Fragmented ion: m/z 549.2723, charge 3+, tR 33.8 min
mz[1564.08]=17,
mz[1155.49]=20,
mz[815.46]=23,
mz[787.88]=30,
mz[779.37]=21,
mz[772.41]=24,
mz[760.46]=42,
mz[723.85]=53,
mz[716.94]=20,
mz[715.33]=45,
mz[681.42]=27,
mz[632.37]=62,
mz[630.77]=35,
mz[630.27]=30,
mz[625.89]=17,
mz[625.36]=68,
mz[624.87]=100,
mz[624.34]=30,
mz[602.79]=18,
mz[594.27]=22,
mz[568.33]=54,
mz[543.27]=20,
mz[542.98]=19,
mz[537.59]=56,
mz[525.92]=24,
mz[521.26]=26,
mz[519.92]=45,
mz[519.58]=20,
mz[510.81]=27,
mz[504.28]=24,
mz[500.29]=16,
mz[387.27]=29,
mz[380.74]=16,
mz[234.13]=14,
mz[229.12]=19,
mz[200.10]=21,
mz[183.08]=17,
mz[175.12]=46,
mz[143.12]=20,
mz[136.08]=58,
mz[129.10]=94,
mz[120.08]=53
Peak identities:
175.12  y1
387.27  y3
521.26  y9^2+
602.79  y10^2+
723.85  y12^2+
787.88  y13^2+
200.10  b2
594.27  y10-17^2+
715.33  y12-17^2+
779.37  y13-17^2+
183.08  b2-17
543.27  precursor-18^3+
136.08  Imm-Y
Match: AQEIYGYLPADVLR and a calcium ion in place of two protons (+37.947 Da), position not fixed by the fragments
Est. probability: 0.40
Precursor neutral mass: 1644.795 Da

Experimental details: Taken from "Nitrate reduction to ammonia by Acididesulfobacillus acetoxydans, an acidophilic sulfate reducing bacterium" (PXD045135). Sample from Acididesulfobacillus acetoxydans. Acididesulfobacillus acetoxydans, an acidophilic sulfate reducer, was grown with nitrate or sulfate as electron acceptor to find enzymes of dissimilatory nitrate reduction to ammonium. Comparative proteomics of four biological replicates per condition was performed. Sample details: strain: DSM 29876; material: cells; medium: anoxic basal medium with glycerol and yeast extract; time: mid-exponential phase; treatment: sulfate as electron acceptor (20 mM sulfate). Protein cleavage by trypsin. Data were collected with HCD fragmentation on Orbitrap Exploris 480.